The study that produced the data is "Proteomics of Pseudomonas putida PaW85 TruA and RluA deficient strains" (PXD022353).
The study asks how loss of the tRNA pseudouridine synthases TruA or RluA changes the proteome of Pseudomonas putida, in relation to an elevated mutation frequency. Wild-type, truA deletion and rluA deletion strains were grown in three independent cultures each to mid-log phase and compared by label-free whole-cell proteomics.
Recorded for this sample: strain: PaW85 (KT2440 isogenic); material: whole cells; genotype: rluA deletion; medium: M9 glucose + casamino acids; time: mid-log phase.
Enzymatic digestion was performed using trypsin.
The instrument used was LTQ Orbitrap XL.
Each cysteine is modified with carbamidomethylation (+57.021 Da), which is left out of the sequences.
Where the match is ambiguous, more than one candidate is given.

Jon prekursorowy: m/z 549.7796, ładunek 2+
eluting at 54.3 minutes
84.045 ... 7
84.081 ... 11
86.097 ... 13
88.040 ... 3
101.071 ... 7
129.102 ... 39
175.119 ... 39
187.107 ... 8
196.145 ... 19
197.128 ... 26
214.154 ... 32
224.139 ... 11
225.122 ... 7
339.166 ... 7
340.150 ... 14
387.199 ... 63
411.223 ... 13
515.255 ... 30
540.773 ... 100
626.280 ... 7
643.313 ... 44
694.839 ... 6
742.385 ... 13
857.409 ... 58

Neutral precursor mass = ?
From (m/z − 1.00728) × 2 we get 1097.545 Da.

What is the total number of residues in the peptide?
Residue count: 9.

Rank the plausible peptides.
QLDVQQPDR 99%

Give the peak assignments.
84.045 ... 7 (imm(Q-NH3))
84.081 ... 11 (?)
86.097 ... 13 (imm(L/I))
88.040 ... 3 (imm(D))
101.071 ... 7 (a(1))
129.102 ... 39 (?)
175.119 ... 39 (y(1))
187.107 ... 8 (?)
196.145 ... 19 (?)
197.128 ... 26 (?)
214.154 ... 32 (a(2))
224.139 ... 11 (b(2)-H2O)
225.122 ... 7 (b(2)-NH3)
339.166 ... 7 (b(3)-H2O)
340.150 ... 14 (b(3)-NH3)
387.199 ... 63 (y(3))
411.223 ... 13 (?)
515.255 ... 30 (y(4))
540.773 ... 100 (precursor-H2O++)
626.280 ... 7 (y(5)-NH3)
643.313 ... 44 (y(5))
694.839 ... 6 (?)
742.385 ... 13 (y(6))
857.409 ... 58 (y(7))

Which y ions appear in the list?
y1, y3, y4, y5, y6 and y7.

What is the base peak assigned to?
m/z: 540.773 | Ion: precursor-H2O++ | Description: the whole peptide after loss of water

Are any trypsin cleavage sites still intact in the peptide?
No.